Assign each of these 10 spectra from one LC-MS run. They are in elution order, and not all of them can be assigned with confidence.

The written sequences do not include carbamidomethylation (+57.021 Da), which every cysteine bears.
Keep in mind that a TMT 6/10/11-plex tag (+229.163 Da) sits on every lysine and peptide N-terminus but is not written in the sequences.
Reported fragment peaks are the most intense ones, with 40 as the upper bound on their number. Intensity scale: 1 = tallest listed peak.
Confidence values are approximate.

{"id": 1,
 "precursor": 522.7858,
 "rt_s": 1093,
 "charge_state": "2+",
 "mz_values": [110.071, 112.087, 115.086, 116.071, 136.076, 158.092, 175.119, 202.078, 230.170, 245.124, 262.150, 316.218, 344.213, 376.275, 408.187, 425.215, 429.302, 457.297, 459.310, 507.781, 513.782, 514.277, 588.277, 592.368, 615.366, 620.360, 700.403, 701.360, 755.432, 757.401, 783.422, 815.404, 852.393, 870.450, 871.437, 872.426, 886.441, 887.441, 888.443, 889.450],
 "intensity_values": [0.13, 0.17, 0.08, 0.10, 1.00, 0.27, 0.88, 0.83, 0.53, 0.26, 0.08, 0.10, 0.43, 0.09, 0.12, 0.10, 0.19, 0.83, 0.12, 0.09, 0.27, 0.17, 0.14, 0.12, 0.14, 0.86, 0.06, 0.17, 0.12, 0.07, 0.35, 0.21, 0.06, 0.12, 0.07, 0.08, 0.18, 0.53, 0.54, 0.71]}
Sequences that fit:
  GLGYYSR	40%
  GGLYYSR	15%
  something unlisted	45%
Two adjacent residues could be the other way round.
Measured neutral mass: 1043.557 Da
Matched peaks (top candidate): 112.09 [imm R-NH3], 136.08 [imm Y], 158.09 [y1-NH3], 175.12 [y1], 230.17 [tag ion], 245.12 [y2-NH3], 262.15 [y2], 408.19 [y3-NH3], 425.22 [y3], 429.30 [a3], 457.30 [b3], 513.78 [parent-H2O^2+], 514.28 [parent-NH3^2+], 588.28 [y4], 592.37 [a4], 620.36 [b4], 755.43 [a5], 783.42 [b5], 870.45 [b6]

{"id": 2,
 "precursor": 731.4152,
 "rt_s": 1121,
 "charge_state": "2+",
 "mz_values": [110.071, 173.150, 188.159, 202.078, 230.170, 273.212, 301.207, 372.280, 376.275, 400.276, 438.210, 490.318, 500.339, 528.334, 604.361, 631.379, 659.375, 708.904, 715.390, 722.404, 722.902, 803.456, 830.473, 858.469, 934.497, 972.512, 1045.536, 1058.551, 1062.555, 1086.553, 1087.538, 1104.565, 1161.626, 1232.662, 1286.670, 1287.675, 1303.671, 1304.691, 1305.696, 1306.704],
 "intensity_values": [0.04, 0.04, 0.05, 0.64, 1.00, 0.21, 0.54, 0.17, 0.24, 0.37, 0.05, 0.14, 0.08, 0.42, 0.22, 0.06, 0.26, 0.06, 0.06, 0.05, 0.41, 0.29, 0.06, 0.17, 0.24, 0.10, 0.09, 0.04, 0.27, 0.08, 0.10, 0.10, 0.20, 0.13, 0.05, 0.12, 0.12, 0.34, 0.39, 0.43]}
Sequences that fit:
  GIVCQANNK	75%
  something unlisted	25%
Measured neutral mass: 1460.816 Da
Matched peaks: 230.17 [tag ion], 372.28 [a2], 376.28 [y1], 400.28 [b2], 490.32 [y2], 604.36 [y3], 631.38 [a4], 659.38 [b4], 722.40 [parent-H2O^2+], 722.90 [parent-NH3^2+], 803.46 [y5], 830.47 [a6], 858.47 [b6], 972.51 [b7], 1045.54 [y7-NH3], 1062.56 [y7], 1086.55 [b8]

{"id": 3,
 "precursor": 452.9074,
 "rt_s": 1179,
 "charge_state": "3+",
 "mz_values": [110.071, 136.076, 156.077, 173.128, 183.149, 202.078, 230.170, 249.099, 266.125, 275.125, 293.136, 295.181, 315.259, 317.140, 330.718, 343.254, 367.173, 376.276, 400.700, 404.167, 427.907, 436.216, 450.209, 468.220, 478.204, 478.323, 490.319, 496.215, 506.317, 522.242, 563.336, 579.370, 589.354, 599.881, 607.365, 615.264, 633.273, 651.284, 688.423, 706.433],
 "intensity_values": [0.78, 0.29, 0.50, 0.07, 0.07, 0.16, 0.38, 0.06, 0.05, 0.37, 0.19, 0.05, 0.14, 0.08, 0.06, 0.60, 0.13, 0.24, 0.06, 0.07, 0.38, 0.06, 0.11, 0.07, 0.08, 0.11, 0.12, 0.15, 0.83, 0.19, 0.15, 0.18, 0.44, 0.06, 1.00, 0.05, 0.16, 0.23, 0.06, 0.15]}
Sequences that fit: unknown
Measured neutral mass: 1355.700 Da

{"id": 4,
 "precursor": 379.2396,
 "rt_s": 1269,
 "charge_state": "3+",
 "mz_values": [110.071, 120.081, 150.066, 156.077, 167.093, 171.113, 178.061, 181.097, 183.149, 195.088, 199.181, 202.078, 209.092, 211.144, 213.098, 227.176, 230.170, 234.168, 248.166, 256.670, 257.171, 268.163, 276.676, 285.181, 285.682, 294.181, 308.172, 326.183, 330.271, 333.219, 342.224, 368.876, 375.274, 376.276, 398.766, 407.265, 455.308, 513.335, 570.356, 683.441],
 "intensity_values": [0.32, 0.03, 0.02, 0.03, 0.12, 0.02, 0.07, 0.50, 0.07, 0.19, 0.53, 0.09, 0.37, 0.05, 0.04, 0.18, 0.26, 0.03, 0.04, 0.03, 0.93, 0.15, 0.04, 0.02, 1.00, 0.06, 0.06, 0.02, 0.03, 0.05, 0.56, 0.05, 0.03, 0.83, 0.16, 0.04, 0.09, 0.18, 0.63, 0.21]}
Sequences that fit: no reliable match
Measured neutral mass: 1134.697 Da

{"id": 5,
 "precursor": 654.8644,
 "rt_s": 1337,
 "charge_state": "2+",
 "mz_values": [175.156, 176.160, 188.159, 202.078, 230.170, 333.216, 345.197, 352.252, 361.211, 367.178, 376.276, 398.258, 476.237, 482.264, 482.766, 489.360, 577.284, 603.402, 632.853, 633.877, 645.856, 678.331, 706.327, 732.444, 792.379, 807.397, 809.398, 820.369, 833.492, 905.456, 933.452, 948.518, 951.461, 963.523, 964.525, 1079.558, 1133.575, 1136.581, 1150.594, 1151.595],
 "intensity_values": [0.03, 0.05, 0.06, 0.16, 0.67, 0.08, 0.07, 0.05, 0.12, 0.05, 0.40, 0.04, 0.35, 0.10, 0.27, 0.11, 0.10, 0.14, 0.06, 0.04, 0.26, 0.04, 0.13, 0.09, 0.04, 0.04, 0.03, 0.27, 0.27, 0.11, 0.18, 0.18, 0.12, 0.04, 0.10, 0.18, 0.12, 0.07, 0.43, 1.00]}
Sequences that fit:
  MDTENLK	50%
  MDTENIK	50%
I/L variants: identical fragment masses.
Measured neutral mass: 1307.714 Da
Matched peaks (top candidate): 230.17 [tag ion], 333.22 [a1], 361.21 [b1], 376.28 [y1], 476.24 [b2], 489.36 [y2], 577.28 [b3], 603.40 [y3], 645.86 [parent-H2O^2+], 678.33 [a4], 706.33 [b4], 732.44 [y4], 792.38 [a5], 820.37 [b5], 833.49 [y5], 905.46 [a6], 933.45 [b6], 948.52 [y6]

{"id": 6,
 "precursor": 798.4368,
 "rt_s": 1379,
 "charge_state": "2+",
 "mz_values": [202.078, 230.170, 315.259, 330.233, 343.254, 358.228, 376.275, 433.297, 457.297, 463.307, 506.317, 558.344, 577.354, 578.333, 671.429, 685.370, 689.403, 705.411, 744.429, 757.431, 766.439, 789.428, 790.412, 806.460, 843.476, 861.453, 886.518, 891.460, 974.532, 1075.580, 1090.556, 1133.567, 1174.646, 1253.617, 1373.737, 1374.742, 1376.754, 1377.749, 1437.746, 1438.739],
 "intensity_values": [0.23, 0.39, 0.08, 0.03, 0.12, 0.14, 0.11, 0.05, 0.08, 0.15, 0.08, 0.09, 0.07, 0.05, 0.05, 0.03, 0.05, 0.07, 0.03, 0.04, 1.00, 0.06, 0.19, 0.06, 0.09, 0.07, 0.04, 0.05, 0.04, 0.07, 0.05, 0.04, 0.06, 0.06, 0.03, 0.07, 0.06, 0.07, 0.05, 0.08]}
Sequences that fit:
  QVTIGDETM[Oxidation]K	75%
  QVMSIETDSK	5%
  something unlisted	20%
Different peptides fit this precursor.
Measured neutral mass: 1594.859 Da
Matched peaks (top candidate): 230.17 [tag ion], 330.23 [a1], 358.23 [b1], 376.28 [y1], 457.30 [b2], 558.34 [b3], 671.43 [b4], 689.40 [y4-CH4SO], 766.44 [parent-CH4SO^2+], 789.43 [parent-H2O^2+], 843.48 [b6], 861.45 [y6-CH4SO], 974.53 [y7-CH4SO], 1075.58 [y8-CH4SO], 1174.65 [y9-CH4SO]

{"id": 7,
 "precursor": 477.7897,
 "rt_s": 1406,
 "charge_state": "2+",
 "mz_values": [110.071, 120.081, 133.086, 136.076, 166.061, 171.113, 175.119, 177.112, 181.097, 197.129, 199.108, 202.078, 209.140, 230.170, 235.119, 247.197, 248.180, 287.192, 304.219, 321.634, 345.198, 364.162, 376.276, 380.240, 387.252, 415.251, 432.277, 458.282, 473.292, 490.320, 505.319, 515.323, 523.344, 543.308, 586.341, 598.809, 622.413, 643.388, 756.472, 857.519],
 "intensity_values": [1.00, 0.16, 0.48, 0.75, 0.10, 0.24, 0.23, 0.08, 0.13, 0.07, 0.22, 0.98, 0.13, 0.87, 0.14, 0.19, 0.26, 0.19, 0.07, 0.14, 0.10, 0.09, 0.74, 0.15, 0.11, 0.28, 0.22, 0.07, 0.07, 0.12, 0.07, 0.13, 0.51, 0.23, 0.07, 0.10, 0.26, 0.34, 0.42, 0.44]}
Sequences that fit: no peptide assigned
Measured neutral mass: 953.565 Da

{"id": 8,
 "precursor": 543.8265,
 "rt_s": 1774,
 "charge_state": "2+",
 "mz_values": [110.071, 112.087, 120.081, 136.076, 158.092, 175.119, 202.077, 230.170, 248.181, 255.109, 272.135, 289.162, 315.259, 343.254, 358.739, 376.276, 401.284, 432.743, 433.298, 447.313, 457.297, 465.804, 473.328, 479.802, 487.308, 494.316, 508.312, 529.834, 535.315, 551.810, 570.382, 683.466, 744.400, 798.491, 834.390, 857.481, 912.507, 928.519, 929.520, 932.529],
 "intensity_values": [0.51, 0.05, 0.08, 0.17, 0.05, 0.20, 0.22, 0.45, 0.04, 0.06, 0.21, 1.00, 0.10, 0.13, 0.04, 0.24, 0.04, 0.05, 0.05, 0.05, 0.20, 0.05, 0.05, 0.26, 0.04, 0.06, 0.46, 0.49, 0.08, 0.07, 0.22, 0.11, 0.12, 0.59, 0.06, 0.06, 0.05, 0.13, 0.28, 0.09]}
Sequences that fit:
  INILDNR	90%
Measured neutral mass: 1085.638 Da | Order not fixed by the main ion series: none
Matched peaks: 112.09 [imm R-NH3], 158.09 [y1-NH3], 175.12 [y1], 230.17 [tag ion], 272.14 [y2-NH3], 289.16 [y2], 315.26 [a1], 343.25 [b1], 457.30 [b2], 535.32 [parent-NH3^2+], 570.38 [b3], 683.47 [b4], 744.40 [y6], 798.49 [b5]

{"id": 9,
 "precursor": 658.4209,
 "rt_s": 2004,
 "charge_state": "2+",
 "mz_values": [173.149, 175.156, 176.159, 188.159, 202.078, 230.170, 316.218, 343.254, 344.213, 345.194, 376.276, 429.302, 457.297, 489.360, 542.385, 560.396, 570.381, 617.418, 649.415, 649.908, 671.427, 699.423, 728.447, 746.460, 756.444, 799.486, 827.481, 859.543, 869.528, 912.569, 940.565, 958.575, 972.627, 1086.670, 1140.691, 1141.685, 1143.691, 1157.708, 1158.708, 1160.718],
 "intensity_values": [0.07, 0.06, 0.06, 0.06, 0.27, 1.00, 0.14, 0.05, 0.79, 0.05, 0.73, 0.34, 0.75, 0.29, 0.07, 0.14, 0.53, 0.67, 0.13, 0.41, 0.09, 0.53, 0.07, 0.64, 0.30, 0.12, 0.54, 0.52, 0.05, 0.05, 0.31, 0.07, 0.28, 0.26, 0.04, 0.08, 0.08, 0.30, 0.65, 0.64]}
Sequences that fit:
  NLLEGAIK	95%
Measured neutral mass: 1314.827 Da | Order not fixed by the main ion series: none
Matched peaks: 230.17 [tag ion], 316.22 [a1], 344.21 [b1], 376.28 [y1], 429.30 [a2], 457.30 [b2], 489.36 [y2], 542.39 [a3], 560.40 [y3], 570.38 [b3], 617.42 [y4], 649.42 [parent-H2O^2+], 649.91 [parent-NH3^2+], 671.43 [a4], 699.42 [b4], 728.45 [y5-H2O], 746.46 [y5], 756.44 [b5], 799.49 [a6], 827.48 [b6], 859.54 [y6], 912.57 [a7], 940.57 [b7], 972.63 [y7]

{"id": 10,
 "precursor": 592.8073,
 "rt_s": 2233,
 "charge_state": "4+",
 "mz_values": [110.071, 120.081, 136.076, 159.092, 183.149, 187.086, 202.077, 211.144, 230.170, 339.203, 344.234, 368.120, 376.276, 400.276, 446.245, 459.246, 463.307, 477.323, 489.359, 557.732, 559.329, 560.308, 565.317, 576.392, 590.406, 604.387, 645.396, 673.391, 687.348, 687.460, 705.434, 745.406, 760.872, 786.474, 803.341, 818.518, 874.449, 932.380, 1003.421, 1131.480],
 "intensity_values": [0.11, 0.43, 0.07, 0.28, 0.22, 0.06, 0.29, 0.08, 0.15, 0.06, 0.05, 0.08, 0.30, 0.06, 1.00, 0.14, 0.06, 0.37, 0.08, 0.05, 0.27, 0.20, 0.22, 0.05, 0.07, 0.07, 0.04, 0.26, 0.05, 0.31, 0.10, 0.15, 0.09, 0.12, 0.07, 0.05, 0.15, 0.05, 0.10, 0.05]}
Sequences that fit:
  TDIWEFDNDSTQPITK	98%
Measured neutral mass: 2367.200 Da | Order not fixed by the main ion series: T1-D2, F6-Q12
Matched peaks: 120.08 [imm F], 159.09 [imm W], 183.15 [internal-PI-CO], 211.14 [internal-PI], 230.17 [tag ion], 339.20 [internal-QPI], 344.23 [y4^2+], 376.28 [y1], 446.25 [b2], 477.32 [y2], 559.33 [b3], 590.41 [y3], 687.46 [y4], 745.41 [b4], 874.45 [b5]

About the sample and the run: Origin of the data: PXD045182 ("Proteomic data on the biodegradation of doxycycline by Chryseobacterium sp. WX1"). The sample comes from Chryseobacterium sp. P567. Sample details: strain: WX1; material: cells; time: 24 h; medium: doxycycline degradation medium. Digest: trypsin. MS instrument: Orbitrap Exploris 480 | fragmentation: HCD.